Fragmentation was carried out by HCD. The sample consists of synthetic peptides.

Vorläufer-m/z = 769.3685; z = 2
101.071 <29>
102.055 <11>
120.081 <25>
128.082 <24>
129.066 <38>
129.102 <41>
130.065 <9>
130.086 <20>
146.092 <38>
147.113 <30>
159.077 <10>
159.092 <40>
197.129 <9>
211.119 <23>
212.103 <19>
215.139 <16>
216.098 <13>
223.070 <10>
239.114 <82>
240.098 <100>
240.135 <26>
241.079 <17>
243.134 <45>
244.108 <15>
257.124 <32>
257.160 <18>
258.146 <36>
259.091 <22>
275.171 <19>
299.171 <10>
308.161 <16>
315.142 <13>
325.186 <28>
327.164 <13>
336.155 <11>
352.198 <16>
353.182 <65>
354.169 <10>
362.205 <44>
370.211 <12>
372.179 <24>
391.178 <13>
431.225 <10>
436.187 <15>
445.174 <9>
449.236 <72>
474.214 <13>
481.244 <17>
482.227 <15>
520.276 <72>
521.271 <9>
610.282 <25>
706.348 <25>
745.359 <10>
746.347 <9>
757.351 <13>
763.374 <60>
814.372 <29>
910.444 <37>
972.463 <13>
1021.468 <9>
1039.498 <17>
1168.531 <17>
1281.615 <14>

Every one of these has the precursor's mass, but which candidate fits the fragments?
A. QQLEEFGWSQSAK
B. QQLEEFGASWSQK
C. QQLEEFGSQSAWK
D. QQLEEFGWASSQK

The answer is D, QQLEEFGWASSQK. How many b and y ions match? 10 for A, 11 for B, 9 for C and 13 for D.

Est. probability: 0.99
Assigned peaks: [(240.098, "b2-NH3+"), (239.114, "b2-H2O+"), (449.236, "y4+"), (520.276, "y5+"), (353.182, "b3-NH3+"), (763.374, "y7+"), (243.134, "internal-LE"), (362.205, "y3+"), (129.102, "y1-H2O+"), (159.092, "immonium W"), (910.444, "y8+"), (258.146, "y2-NH3+"), (257.124, "b2+"), (147.113, "y1+"), (101.071, "a1+"), (814.372, "b7-H2O+"), (706.348, "y6+"), (610.282, "b5-H2O+"), (120.081, "immonium F"), (372.179, "internal-LEE"), (259.091, "internal-EE"), (130.086, "y1-NH3+"), (275.171, "y2+"), (257.160, "y2-H2O+"), (481.244, "b4-H2O+"), (1039.498, "y9+"), (1168.531, "y10+"), (352.198, "b3-H2O+"), (215.139, "internal-LE-CO"), (482.227, "b4-NH3+"), (244.108, "internal-GW"), (1281.615, "y11+"), (757.351, "b6-H2O+"), (391.178, "internal-FGW"), (216.098, "internal-SQ"), (370.211, "b3+"), (102.055, "immonium E"), (431.225, "y4-H2O+"), (159.077, "internal-AS"), (745.359, "y7-H2O+"), (354.169, "internal-LEE-H2O"), (746.347, "y7-NH3+"), (1021.468, "y9-H2O+")]